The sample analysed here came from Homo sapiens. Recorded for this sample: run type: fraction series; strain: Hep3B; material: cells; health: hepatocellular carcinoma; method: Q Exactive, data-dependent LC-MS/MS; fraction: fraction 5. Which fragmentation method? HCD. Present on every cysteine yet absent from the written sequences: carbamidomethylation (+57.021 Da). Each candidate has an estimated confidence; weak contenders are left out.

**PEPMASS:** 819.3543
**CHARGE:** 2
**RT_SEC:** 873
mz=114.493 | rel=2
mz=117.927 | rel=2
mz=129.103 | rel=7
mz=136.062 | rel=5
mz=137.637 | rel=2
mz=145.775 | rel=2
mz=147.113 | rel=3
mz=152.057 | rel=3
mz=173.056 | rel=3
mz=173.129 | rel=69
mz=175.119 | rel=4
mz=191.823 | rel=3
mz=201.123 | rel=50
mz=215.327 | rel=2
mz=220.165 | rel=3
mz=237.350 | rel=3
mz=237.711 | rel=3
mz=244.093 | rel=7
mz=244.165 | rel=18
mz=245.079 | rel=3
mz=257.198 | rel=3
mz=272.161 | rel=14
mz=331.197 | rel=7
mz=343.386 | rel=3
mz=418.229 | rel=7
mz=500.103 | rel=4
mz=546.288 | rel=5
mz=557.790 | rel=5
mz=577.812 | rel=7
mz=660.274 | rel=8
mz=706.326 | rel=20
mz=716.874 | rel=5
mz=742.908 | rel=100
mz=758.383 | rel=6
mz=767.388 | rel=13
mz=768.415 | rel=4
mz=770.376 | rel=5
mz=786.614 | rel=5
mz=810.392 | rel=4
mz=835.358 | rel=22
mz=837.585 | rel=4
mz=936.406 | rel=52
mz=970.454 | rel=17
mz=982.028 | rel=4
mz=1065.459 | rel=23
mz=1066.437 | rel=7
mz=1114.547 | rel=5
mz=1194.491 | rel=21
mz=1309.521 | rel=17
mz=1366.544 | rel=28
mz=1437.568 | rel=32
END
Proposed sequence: SLAGDEETECQSSPK (near certain, 99%)
Elemental formula: C64H104N18O30S
Theoretical neutral mass: 1636.6886 Da
Cleavages seen: 13 of 14
Species: Homo sapiens
Measured neutral mass: 1636.694 Da
Marked peaks: 147.113 (y1); 244.165 (y2); 331.197 (y3); 418.229 (y4); 546.288 (y5); 706.326 (y6); 835.358 (y7); 936.406 (y8); 1065.459 (y9); 1194.491 (y10); 1309.521 (y11); 1366.544 (y12); 1437.568 (y13); 201.123 (b2); 272.161 (b3); 129.103 (y1-H2O); 173.129 (a2); 173.056 (internal-GD); 244.093 (internal-AGD); 245.079 (internal-DE)